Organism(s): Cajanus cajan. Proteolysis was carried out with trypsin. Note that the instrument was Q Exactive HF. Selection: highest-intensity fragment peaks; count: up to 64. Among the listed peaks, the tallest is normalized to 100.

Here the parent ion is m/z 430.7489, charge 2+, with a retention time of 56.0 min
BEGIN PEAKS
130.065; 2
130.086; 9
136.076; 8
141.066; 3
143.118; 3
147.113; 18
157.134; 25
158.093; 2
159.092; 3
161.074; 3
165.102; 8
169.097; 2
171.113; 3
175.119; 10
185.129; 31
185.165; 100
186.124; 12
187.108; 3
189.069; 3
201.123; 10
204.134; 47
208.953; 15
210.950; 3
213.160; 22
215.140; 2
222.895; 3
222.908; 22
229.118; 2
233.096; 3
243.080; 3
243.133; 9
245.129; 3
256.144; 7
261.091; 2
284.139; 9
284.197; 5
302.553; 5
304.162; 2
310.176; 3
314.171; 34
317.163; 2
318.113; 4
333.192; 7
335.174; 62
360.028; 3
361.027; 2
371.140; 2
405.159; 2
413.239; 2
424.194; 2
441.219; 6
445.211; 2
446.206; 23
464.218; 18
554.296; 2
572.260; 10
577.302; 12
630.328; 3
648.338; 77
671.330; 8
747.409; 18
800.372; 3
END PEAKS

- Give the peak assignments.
  147.113 y1 +K
204.134 y2 +G
335.174 y3 +M
464.218 y4 +E
577.302 y5 +L
648.338 y6 +A
747.409 y7 +V
213.160 b2 +LV
284.197 b3 +A
130.086 y1-NH3
186.124 y2-H2O
187.108 y2-NH3
317.163 y3-H2O
446.206 y4-H2O
630.328 y6-H2O
185.165 a2
143.118 int VA-CO
157.134 int AL-CO
161.074 int MG-CO
171.113 int VA
185.129 int AL
189.069 int MG
215.140 int LE-CO
233.096 int EM-CO
243.080 int EM-H2O
243.133 int LE
261.091 int EM
314.171 int ALE
318.113 int EMG
413.239 int VALE
445.211 int ALEM

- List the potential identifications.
  LVALEMGK
P(correct): 99%

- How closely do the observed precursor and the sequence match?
  Calculated m/z: 430.7491; error: -0.6 ppm.

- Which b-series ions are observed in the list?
  b2 and b3.